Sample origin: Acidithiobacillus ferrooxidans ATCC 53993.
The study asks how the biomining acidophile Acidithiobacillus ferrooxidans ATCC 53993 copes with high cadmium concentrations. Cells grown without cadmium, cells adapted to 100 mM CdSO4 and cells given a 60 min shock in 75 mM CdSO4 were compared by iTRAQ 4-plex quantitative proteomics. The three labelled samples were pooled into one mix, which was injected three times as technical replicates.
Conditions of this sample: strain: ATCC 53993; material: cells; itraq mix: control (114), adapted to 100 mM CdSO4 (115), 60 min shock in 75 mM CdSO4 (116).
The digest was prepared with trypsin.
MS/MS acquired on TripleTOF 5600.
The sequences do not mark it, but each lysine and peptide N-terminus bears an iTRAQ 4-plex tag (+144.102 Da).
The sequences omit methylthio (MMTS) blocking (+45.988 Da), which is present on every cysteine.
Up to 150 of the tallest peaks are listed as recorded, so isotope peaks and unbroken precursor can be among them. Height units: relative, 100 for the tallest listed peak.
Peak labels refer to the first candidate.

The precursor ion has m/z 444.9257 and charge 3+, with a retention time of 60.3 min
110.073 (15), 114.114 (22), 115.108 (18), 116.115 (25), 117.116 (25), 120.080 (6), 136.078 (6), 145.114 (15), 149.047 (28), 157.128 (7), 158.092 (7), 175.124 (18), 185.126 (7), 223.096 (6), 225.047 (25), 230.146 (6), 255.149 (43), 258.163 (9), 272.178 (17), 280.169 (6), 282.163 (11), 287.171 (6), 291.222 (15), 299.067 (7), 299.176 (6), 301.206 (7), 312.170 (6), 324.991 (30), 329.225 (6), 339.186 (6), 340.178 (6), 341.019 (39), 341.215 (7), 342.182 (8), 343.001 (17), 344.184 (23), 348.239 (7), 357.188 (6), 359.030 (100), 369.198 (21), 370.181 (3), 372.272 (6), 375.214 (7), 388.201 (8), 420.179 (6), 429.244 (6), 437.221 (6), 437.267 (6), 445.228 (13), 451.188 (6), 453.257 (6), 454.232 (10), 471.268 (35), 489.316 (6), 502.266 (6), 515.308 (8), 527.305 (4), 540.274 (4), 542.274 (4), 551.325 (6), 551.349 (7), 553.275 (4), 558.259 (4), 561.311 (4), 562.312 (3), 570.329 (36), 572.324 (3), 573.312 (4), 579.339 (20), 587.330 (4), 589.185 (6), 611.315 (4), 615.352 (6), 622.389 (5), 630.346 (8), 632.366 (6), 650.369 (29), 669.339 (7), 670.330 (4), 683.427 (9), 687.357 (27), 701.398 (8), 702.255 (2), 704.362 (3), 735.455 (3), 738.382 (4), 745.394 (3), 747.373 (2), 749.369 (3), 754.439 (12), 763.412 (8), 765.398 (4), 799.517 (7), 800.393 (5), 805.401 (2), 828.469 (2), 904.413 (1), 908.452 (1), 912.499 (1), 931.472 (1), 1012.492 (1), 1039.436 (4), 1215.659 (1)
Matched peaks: 255.149 (y(2)-NH3) | 570.329 (y(5)) | 471.268 (y(4)) | 650.369 (b(5)) | 117.116 (reporter) | 116.115 (reporter) | 114.114 (reporter) | 369.198 (b(2)) | 579.339 (b(4)) | 115.108 (reporter) | 110.073 (Imm-H) | 754.439 (y(7)) | 282.163 (b(1)) | 454.232 (y(4)-NH3) | 683.427 (y(6)) | 158.092 (y(1)-NH3) | 341.215 (internal IVQ) | 632.366 (b(5)-H2O) | 453.257 (y(4)-H2O) | 622.389 (internal PIAIVQ)
Matches:
1. HSPIAIVQAPR (prob. 99%)
Molecular formula: C57[13C]3H101N18[15N]O15
Error: -18.2 ppm
Backbone bonds with an ion: 6 of 10
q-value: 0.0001
Source protein: Polyphosphate kinase (ppk, A0A179BFZ3)
Species: Acidithiobacillus ferrooxidans
Observed mass: 1331.755 Da
Residues whose order the peaks leave open: P3-I4, Q8-R11